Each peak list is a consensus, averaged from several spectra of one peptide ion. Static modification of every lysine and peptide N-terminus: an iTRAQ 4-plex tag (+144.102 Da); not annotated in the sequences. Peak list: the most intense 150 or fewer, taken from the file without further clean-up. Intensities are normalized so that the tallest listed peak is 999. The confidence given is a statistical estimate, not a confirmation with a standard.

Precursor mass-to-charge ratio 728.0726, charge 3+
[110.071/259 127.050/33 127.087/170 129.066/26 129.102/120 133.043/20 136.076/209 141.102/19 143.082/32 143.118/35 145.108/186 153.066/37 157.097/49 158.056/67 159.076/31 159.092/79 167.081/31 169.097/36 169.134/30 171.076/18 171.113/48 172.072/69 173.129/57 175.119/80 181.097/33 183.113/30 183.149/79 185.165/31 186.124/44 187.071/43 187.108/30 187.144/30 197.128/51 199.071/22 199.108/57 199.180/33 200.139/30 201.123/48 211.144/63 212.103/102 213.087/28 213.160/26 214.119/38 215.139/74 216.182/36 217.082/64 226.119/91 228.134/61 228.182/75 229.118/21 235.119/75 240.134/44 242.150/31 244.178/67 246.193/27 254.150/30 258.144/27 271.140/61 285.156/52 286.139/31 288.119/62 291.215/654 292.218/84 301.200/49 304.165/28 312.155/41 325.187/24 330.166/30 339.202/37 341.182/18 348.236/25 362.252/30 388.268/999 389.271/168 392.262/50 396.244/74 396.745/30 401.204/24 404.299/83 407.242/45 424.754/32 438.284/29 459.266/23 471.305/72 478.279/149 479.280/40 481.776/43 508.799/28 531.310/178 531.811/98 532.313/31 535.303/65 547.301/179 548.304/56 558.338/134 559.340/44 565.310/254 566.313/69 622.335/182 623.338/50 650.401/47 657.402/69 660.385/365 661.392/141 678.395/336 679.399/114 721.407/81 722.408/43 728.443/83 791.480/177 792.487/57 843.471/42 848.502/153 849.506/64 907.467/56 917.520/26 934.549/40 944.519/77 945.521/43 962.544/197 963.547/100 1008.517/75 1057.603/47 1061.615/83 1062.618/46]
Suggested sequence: VYASLIGNVLTDAVSM(ox)PK
Assignment confidence: 99%
Monoisotopic mass: 2181.1959 Da; Explained intensity: 72%; Bonds covered: 16 of 17; Order not fixed by the main ion series: D12-A13
Peak assignments: 388.27 y2, 291.22 y1, 660.39 b5-H2O, 678.40 b5, 565.31 b4, 136.08 Y immonium, 962.54 b8, 145.11 intact tag, 622.34 y4, 547.30 b4-H2O, 791.48 b6, 389.27 y2 isotope, 848.50 b7, 478.28 b3, 661.39 b5-H2O isotope, 558.34 y4-CH4SO, 679.40 b5 isotope, 963.55 b8 isotope, 292.22 y1 isotope, 1061.62 b9, 728.44 y6-CH4SO, 721.41 y5, 944.52 y8-CH4SO, 1008.52 y8, 215.14 internal-LT, 471.31 y3-CH4SO, 566.31 b4 isotope, 172.07 internal-GN, 657.40 y5-CH4SO, 244.18 b1, 535.30 y3, 849.51 b7 isotope, 217.08 internal-TD, 288.12 internal-TDA, 271.14 internal-GNV, 173.13 internal-SL-CO, 792.49 b6 isotope, 907.47 y7, 548.30 b4-H2O isotope, 285.16 internal-IGN, 197.13 internal-LT-H2O, 623.34 y4 isotope, 171.11 internal-IG, 201.12 internal-SL, 1057.60 y9-CH4SO, 650.40 a5, 1062.62 b9 isotope, 407.24 b2, 186.12 y2-NH3^2+, 240.13 internal-AVS-H2O, 559.34 y4-CH4SO isotope, 722.41 y5 isotope, 945.52 y8-CH4SO isotope, 187.07 internal-DA, 843.47 y7-CH4SO, 312.16 internal-LTD-H2O, 479.28 b3 isotope, 934.55 a8, 214.12 internal-NV, 169.10 internal-VS-H2O, 216.18 a1, 143.12 internal-IG-CO, 286.14 internal-DAV, 159.08 internal-AS, 185.17 internal-VL-CO, 330.17 internal-LTD, 187.14 internal-LT-CO, 187.11 internal-VS, 183.11 internal-SL-H2O, 258.14 internal-AVS, 213.16 internal-VL, 401.20 internal-LTDA, 199.07 internal-TD-H2O

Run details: Sampled organism(s): Plasmodium falciparum. For these spectra the fragmentation method was HCD.